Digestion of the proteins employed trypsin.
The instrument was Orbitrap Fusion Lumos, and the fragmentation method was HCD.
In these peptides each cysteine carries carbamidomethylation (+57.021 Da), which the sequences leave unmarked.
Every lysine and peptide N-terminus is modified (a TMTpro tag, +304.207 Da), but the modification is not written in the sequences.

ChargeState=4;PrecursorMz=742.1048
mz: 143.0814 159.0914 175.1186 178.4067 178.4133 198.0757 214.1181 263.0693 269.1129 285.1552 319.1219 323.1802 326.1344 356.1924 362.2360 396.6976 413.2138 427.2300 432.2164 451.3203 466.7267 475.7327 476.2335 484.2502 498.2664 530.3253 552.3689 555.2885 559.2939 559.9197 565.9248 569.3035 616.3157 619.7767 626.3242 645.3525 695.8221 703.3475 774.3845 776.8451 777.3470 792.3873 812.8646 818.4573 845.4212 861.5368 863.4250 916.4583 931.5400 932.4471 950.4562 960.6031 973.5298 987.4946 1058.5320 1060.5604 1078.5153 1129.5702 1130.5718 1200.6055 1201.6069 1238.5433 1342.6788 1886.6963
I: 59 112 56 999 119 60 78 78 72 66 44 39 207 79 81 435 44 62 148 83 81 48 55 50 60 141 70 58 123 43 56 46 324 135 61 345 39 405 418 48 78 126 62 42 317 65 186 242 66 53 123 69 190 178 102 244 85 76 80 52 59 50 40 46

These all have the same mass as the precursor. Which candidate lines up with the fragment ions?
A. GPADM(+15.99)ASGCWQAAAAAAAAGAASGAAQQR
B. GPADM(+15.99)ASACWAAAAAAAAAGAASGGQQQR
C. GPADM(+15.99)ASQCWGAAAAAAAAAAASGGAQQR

Option C, GPADM(+15.99)ASQCWGAAAAAAAAAAASGGAQQR. A count of matched b and y ions gives 13 for A, 9 for B and 20 for C.

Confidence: high
Interpreted peaks: 175.12 [y1], 559.29 [y5], 616.32 [y6], 703.35 [y7], 774.38 [y8], 845.42 [y9], 916.46 [y10], 987.49 [y11], 1058.53 [y12], 1129.57 [y13], 1200.61 [y14], 1342.68 [y16], 362.24 [b1], 530.33 [b3], 645.35 [b4], 792.39 [b5], 863.43 [b6], 950.46 [b7], 1078.52 [b8], 1238.54 [b9], 932.45 [b7-H2O], 143.08 [int. AA], 214.12 [int. AAA], 263.07 [int. DM(+15.99)], 285.16 [int. AAAA], 159.09 [imm. W], 1130.57 [y13 13C], 1201.61 [y14 13C]